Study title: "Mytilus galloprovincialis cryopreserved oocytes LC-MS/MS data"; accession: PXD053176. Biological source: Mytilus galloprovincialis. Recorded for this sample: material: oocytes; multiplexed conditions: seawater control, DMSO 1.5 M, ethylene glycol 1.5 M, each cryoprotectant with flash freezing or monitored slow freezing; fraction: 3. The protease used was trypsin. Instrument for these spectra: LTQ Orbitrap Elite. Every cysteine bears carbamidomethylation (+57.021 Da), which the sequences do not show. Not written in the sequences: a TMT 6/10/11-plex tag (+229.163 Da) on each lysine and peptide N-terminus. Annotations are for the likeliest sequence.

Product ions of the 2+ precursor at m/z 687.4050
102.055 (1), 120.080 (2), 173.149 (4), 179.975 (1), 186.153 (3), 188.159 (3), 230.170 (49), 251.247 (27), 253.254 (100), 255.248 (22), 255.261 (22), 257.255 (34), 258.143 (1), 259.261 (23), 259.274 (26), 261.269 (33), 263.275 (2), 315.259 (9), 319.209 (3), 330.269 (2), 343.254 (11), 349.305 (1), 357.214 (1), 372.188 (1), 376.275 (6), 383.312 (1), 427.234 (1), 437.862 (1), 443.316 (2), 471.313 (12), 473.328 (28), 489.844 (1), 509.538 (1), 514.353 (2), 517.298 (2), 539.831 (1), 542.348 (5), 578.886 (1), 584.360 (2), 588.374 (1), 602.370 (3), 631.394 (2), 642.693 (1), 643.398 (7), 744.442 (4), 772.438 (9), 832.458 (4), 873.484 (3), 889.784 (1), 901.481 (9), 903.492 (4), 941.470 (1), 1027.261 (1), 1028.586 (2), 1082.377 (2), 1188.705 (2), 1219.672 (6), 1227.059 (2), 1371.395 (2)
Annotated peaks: 376.28 y1 +K, 473.33 y2 +P, 602.37 y3 +E, 832.46 y5 +TE, 903.49 y6 +A, 343.25 b1 +L, 471.31 b2 +Q, 542.35 b3 +A, 643.40 b4 +T, 772.44 b5 +E, 901.48 b6 +E, 584.36 y3-H2O, 315.26 a1, 443.32 a2, 514.35 a3, 744.44 a5, 873.48 a6, 102.06 imm(E), 230.17 intact tag
Possible sequences:
- LQATEEPK	almost certain
Molecular formula: C55[13C]8H106N12[15N]2O19 | Calculated mass: 1372.7968 Da | Mass error: -1.0 ppm | Intensity explained: 33% | Cleavages seen: 7 of 7 | Observed mass: 1372.795 Da | Stretches of unproven order: none